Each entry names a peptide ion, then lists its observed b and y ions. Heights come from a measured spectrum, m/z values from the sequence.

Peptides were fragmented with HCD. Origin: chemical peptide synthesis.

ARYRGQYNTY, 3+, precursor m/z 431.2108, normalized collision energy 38
182.081 64 y1
228.146 8 b2
274.159 9 b4 2+
283.129 9 y2
302.669 20 b5 2+
366.699 68 b6 2+
391.209 3 b3
448.230 31 b7 2+
505.252 100 b8 2+
555.776 3 b9 2+
604.331 15 b5
732.390 3 b6
895.453 3 b7
1009.496 1 b8

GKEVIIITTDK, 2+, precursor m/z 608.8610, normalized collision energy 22
147.113 8 y1
186.124 87 b2
262.140 5 y2
315.166 31 b3
363.187 9 y3
414.235 47 b4
464.235 23 y4
527.319 38 b5
577.319 32 y5
580.350 7 y10 2+
640.403 22 b6
690.403 61 y6
753.487 17 b7
803.487 71 y7
854.535 5 b8
902.556 52 y8
955.582 2 b9
1031.598 100 y9
1070.609 6 b10

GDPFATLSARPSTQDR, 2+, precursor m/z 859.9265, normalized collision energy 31
175.119 6 y1
270.108 1 b3
290.146 1 y2
418.204 1 y3
488.214 1 b5
509.257 1 y9 2+
565.799 1 y10 2+
589.262 1 b6
616.323 1 y11 2+
651.842 1 y12 2+
702.346 1 b7
703.337 3 y6
725.376 1 y13 2+
773.902 100 y14 2+
789.378 1 b8
859.438 3 y7
860.415 64 b9
1016.516 1 b10
1017.507 1 y9
1113.569 1 b11
1544.734 1 b15

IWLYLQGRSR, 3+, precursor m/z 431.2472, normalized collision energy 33
175.119 4 y1
238.140 1 y4 2+
262.151 2 y2
300.171 11 b2
302.170 2 y5 2+
358.712 8 y6 2+
413.255 1 b3
440.243 28 y7 2+
475.274 2 y4
496.785 100 y8 2+
559.311 1 b9 2+
576.318 1 b4
589.825 56 y9 2+
603.332 3 y5
716.416 4 y6
879.480 3 y7
992.564 1 y8

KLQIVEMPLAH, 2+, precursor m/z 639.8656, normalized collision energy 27
156.077 100 y1
227.114 34 y2
242.186 10 b2
340.198 2 y3
370.245 13 b3
398.705 1 y7 2+
421.744 1 b7 2+
437.251 35 y4
470.270 6 b8 2+
483.329 14 b4
519.276 4 y9 2+
526.812 1 b9 2+
562.331 1 b10 2+
568.291 16 y5
575.818 2 y10 2+
582.397 12 b5
697.334 19 y6
711.440 9 b6
796.402 27 y7
842.480 20 b7
909.486 17 y8
939.533 2 b8
1037.545 13 y9
1052.617 11 b9
1123.654 30 b10
1150.629 9 y10

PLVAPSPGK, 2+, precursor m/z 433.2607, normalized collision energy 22
147.113 8 y1
204.134 3 y2
211.144 72 b2
301.187 11 y3
310.213 26 b3
381.250 17 b4
388.219 3 y4
485.272 31 y5
556.309 39 y6
565.334 4 b6
655.377 100 y7
719.409 2 b8
768.461 16 y8

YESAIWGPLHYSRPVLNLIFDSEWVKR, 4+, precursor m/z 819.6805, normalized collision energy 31
175.119 14 y1
293.113 63 b2
294.684 2 y4 2+
303.214 5 y2
380.145 20 b3
402.282 5 y3
402.722 9 y6 2+
451.182 22 b4
460.235 2 y7 2+
533.769 12 y8 2+
564.266 10 b5
588.362 14 y4
590.311 5 y9 2+
646.854 1 y10 2+
662.007 1 b17 3+
703.875 2 y11 2+
717.404 6 y5
750.346 5 b6
753.739 12 y18 3+
804.436 26 y6
807.367 4 b7
823.785 18 y20 3+
842.792 57 y21 3+
858.478 4 y14 2+
904.818 100 y22 3+
919.463 21 y7
935.486 1 b16 2+
936.528 4 y15 2+
942.513 28 y23 3+
966.192 12 y24 3+
980.044 9 y16 2+
992.507 11 b17 2+
995.203 52 y25 3+
1038.217 7 y26 3+
1049.049 14 b18 2+
1061.576 21 y17 2+
1066.532 54 y8
1105.591 4 b19 2+
1130.105 15 y18 2+
1179.616 14 y9
1186.647 1 y19 2+
1235.174 6 y20 2+
1263.684 13 y21 2+
1292.700 2 y10
1356.724 5 y22 2+
1406.743 3 y11